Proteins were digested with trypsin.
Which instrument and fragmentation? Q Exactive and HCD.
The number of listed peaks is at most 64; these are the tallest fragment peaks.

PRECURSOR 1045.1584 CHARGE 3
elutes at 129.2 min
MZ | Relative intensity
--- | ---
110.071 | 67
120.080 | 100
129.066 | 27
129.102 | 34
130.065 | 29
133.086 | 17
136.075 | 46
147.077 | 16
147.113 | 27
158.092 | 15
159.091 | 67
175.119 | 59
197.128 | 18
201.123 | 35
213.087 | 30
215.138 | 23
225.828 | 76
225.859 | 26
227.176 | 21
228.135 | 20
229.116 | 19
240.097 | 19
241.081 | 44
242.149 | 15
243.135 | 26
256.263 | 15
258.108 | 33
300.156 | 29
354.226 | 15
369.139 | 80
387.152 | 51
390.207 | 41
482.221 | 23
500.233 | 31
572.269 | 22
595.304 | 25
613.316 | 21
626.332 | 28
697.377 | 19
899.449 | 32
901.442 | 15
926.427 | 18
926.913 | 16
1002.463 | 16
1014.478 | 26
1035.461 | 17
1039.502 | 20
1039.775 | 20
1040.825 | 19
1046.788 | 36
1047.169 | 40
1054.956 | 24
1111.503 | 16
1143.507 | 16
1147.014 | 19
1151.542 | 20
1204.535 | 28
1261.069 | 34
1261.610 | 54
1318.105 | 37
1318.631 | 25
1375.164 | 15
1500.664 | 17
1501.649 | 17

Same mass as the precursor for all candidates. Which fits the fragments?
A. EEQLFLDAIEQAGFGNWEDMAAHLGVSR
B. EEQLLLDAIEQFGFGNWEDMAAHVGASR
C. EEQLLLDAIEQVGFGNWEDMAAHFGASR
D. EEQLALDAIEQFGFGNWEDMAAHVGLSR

B, sequence EEQLLLDAIEQFGFGNWEDMAAHVGASR. b and y ions matched: 3 for A, 18 for B, 11 for C and 3 for D.

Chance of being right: 98%
Fragment annotation:
- 110.071: H immonium
- 120.080: F immonium
- 129.066: internal GA
- 158.092: y1-17
- 159.091: W immonium
- 175.119: y1
- 201.123: internal LD-28
- 215.138: internal IE-28
- 227.176: internal LL
- 228.135: internal VGA
- 229.116: internal LD
- 240.097: internal EQ-18
- 241.081: b2-18
- 242.149: internal QL
- 243.135: internal IE
- 258.108: internal EQ
- 300.156: internal LDA
- 369.139: b3-18
- 387.152: b3
- 390.207: y4
- 482.221: b4-18
- 500.233: b4
- 572.269: y11^2
- 595.304: b5-18
- 613.316: b5
- 626.332: y6
- 697.377: y7
- 899.449: y9
- 926.427: y17^2
- 1014.478: y10
- 1039.502: p-17^3
- 1054.956: y19^2
- 1111.503: y20^2
- 1143.507: y11
- 1147.014: y21^2
- 1204.535: y22^2
- 1261.069: y23^2
- 1500.664: y14